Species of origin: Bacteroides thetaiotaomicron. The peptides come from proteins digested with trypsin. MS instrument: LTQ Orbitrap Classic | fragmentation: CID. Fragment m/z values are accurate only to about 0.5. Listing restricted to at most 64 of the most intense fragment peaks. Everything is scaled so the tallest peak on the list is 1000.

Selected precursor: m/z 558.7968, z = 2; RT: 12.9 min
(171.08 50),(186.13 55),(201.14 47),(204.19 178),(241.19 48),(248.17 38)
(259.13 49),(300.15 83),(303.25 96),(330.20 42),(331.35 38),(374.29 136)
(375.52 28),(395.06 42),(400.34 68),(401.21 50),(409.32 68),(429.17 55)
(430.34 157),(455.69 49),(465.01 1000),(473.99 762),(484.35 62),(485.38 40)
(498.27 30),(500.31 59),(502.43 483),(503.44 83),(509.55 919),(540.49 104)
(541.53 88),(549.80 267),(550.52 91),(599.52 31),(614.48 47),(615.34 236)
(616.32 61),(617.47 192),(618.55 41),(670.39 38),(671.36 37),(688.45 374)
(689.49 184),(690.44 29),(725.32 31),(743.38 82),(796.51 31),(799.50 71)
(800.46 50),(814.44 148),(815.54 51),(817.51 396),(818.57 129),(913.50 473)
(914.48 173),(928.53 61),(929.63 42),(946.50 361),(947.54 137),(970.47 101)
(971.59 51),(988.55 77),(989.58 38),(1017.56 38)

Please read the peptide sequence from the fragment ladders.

Precursor at m/z 558.7968 and 2+, hence neutral mass 1115.579 Da.

y series read C-terminus first; origin at water plus a proton (19.018):
y2 204.19: +185.17 = maybe A + N, or G + K/Q; order not shown
y3 303.25: +99.06 = V
y4 374.29: +71.04 = A
y5 502.43: +128.14 = K/Q
y6 617.47: +115.04 = D
y7 688.45: +70.98 = A
y8 817.51: +129.06 = E
y9 946.50: +128.99 = E
y10 1017.56: +71.06 = A
Gap from the last y ion to MH+: 99.03 = V

Beginning at a proton (1.007), read the b ions from the N-terminus:
b2 171.08: +170.07 = maybe A + V, or G + L/I; order not shown
b3 300.15: +129.07 = E
b4 429.17: +129.02 = E
b5 500.31: +71.14 = A
b6 615.34: +115.03 = D
b7 743.38: +128.04 = K/Q
b8 814.44: +71.06 = A
b9 913.50: +99.06 = V
b10 970.47: +56.97 = G
Gap between the last b ion and the whole peptide (MH+, less water): 128.11 = K/Q

Peptide match VAEEADKAVGK; calc. mass 1115.582 Da. The masses do not tell K from Q, so that choice is not read from the ladders.

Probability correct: 0.99
Labelled peaks:
171.08	b2
186.13	y2-H2O
204.19	y2
300.15	b3
303.25	y3
374.29	y4
409.32	y8²⁺
429.17	b4
465.01	y9-H2O²⁺
473.99	y9²⁺
484.35	y5-H2O
500.31	b5
502.43	y5
503.44	y5 isotope
509.55	y10²⁺
549.80	p-H2O²⁺
615.34	b6
616.32	b6 isotope
617.47	y6
618.55	y6 isotope
670.39	y7-H2O
688.45	y7
689.49	y7 isotope
725.32	b7-H2O
743.38	b7
796.51	b8-H2O
799.50	y8-H2O
814.44	b8
815.54	b8 isotope
817.51	y8
818.57	y8 isotope
913.50	b9
914.48	b9 isotope
928.53	y9-H2O
929.63	y9-H2O isotope
946.50	y9
947.54	y9 isotope
970.47	b10
971.59	b10 isotope
1017.56	y10